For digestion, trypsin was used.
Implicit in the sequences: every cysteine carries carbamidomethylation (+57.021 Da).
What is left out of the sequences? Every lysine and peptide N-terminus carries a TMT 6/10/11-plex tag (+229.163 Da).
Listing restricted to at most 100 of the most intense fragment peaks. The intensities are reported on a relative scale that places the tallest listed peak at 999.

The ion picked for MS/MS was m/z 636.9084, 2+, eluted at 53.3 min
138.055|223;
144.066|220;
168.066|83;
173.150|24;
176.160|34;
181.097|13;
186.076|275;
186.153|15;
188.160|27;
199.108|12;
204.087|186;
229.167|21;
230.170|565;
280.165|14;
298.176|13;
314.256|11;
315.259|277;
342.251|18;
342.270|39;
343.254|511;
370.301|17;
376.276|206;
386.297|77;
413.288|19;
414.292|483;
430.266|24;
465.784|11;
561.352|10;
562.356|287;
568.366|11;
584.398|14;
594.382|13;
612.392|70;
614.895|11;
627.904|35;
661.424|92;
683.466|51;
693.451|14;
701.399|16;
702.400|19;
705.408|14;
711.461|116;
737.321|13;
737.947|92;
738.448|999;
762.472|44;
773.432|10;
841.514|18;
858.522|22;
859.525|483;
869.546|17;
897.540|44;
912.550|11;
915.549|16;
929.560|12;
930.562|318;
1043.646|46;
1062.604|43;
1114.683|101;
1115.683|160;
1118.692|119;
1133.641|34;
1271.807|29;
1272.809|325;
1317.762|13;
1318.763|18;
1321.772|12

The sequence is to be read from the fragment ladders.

The precursor is at m/z 636.9084, its charge is 2+, and its neutral mass is 1271.802 Da.

y series from the C-terminal end, starting value H2O + H+ (19.018):
y1 376.276: +357.258 = K(+229.16)
y2 562.356: +186.080 = W
y3 661.424: +99.068 = V
y4 762.472: +101.048 = T
y5 859.525: +97.053 = P
y6 930.562: +71.037 = A
Delta mass, final y ion to intact peptide (MH+): 342.25 = L/I with the terminal +229.16

b series | from N-terminus | start H+ (1.007):
b1 343.254: +342.247 = L/I with the terminal +229.16
b2 414.292: +71.038 = A
b4 612.392: +198.100 = tentatively P + T, order unknown
b5 711.461: +99.069 = V
b6 897.540: +186.079 = W
The last b ion falls 357.26 short of MH+ minus water, which corresponds to K(+229.16)

The matched peptide is IAPTVWK, calculated mass 1271.801 Da. The steps do not tell L from I, so the letters chosen there are not shown by the ladders.

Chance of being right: 0.98
Peak annotations:
internal PT-H2O: 181.10
internal PT: 199.11
whole tag: 230.17
internal PTV-H2O: 280.17
internal PTV: 298.18
a(1): 315.26
b(1): 343.25
y(1): 376.28
a(2): 386.30
b(2): 414.29
y(5)++: 430.27
y(6)++: 465.78
y(2): 562.36
a(4): 584.40
b(4)-H2O: 594.38
b(4): 612.39
p-H2O++: 627.90
y(3): 661.42
a(5): 683.47
b(5)-H2O: 693.45
b(5): 711.46
y(4): 762.47
y(5)-H2O: 841.51
y(5): 859.53
a(6): 869.55
b(6): 897.54
y(6)-H2O: 912.55
y(6): 930.56
p: 1272.81